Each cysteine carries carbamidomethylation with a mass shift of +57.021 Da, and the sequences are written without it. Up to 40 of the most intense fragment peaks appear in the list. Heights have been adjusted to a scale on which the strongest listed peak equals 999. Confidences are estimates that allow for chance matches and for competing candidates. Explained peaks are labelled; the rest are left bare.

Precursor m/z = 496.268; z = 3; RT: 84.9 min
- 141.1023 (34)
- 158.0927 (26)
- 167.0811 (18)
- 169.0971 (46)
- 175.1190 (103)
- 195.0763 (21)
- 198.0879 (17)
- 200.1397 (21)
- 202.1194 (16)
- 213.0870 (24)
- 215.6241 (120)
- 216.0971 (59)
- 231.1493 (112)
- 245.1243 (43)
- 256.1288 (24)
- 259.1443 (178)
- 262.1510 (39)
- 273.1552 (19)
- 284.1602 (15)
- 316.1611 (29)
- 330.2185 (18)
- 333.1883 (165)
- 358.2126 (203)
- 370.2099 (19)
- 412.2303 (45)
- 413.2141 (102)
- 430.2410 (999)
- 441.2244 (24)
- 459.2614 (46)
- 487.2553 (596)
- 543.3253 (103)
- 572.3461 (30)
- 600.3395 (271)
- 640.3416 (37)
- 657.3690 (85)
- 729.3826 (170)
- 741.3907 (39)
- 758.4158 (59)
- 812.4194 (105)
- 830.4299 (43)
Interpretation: unknown

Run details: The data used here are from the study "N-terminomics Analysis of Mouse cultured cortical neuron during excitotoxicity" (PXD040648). The sample was taken from Mus musculus. Protein digestion was performed with trypsin. Acquired on LTQ Orbitrap with HCD.